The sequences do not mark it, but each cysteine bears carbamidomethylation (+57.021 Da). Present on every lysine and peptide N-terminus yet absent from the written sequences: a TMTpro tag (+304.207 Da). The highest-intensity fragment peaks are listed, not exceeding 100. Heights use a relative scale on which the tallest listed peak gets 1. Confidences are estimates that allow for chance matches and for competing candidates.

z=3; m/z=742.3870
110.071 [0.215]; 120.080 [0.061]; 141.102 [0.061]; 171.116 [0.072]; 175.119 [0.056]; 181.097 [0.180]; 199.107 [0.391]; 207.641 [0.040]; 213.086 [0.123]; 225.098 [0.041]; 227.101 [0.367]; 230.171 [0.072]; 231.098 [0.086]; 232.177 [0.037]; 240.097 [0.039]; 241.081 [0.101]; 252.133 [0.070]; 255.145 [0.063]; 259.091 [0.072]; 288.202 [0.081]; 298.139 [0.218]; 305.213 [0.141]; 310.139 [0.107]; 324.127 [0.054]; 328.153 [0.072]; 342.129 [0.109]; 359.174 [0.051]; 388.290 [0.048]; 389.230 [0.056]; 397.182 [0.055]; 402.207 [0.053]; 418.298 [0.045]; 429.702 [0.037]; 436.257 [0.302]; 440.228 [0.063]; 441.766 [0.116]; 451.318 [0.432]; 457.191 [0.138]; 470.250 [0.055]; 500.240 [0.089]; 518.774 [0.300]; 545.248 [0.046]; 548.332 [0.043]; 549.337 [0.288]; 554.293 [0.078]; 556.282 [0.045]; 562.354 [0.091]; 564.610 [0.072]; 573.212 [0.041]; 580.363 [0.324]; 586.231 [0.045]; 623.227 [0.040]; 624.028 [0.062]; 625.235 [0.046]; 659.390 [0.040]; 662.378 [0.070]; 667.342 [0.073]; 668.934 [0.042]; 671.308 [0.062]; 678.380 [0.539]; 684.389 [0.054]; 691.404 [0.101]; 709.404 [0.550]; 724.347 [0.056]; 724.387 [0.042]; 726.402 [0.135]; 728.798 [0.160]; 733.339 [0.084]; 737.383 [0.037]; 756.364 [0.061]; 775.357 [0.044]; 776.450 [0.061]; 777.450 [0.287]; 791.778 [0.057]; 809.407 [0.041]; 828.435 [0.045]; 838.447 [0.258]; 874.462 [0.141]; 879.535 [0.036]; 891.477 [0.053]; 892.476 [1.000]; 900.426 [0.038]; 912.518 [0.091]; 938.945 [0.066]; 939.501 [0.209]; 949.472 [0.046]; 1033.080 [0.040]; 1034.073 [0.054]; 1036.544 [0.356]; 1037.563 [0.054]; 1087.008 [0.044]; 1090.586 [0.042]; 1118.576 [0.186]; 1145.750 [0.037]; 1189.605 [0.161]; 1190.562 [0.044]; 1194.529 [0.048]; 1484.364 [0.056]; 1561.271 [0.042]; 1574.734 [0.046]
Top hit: MIEVDPEAPTEEEK
Est. probability: 0.99
Molecular formula: C84[13C]14H159N17[15N]4O34S | Theoretical neutral mass: 2224.1430 Da | Precursor mass error: -1.7 ppm | Matched intensity: 65% | Protein: Inositol-trisphosphate 3-kinase B (ITPKB, P27987) | Location: 773-786 | Species: Homo sapiens | Precursor neutral mass: 2224.139 Da | Residues whose order the peaks leave open: P6-E7
Assigned peaks:
b5 892.476
y3 709.404
b3 678.380
y1 451.318
internal PT 199.107
internal PE 227.101
y6 1036.544
y2 580.363
b1 436.257
y6^2 518.774
b2 549.337
b4 777.450
y4 838.447
internal PEA 298.139
y5 939.501
b7 1118.576
internal PT-H2O 181.097
b8 1189.605
b5-H2O 874.462
cleaved tag 305.213
internal PTEE 457.191
internal DP 213.086
internal DPE 342.129
internal EE-H2O 241.081
y2-H2O 562.354
internal TE 231.098
y7^2 554.293
y9^2 667.342
internal EE 259.091
y5^2 470.250
internal PTEEE 586.231

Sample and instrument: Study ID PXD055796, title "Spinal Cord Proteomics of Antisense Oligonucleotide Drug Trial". organism=Homo sapiens. The sample: run type: fraction series; material: spinal cord tissue; extract: high-pH reversed-phase peptide fraction; fraction: 43. Cleavage enzyme: trypsin. Which instrument and fragmentation? Orbitrap Astral and HCD.